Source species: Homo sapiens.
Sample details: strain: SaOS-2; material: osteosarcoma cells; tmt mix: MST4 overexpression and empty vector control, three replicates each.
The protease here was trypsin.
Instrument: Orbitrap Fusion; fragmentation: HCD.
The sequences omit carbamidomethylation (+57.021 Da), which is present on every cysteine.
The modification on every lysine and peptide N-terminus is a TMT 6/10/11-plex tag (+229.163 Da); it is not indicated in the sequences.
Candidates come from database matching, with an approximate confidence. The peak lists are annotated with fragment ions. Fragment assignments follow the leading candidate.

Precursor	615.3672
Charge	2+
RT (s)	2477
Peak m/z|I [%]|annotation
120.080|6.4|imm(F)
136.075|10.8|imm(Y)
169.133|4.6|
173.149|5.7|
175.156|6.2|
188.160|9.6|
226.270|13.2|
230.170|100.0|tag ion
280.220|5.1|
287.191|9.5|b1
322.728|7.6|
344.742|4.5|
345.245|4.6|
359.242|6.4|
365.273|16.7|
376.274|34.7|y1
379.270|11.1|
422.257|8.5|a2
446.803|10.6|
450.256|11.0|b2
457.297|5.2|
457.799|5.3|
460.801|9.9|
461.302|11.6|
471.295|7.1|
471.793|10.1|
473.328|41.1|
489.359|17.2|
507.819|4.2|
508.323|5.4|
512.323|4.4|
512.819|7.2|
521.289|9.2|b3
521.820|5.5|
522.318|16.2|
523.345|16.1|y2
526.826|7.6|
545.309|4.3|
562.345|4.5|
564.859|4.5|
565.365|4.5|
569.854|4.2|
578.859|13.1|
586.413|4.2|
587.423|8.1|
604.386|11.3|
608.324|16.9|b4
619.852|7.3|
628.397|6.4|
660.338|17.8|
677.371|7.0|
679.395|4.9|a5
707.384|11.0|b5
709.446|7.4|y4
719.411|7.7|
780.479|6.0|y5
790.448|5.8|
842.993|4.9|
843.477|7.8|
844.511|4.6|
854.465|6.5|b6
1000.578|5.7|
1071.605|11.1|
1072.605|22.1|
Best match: GYASVFK [very high]
Chemical formula: C53[13C]8H94N10[15N]2O14; Monoisotopic mass: 1228.7222 Da; Precursor error: -1.9 ppm; Cleavages seen: 6 of 6; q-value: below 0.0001; Protein match: SOSS complex subunit B1 (NABP2, Q9BQ15); Species: Homo sapiens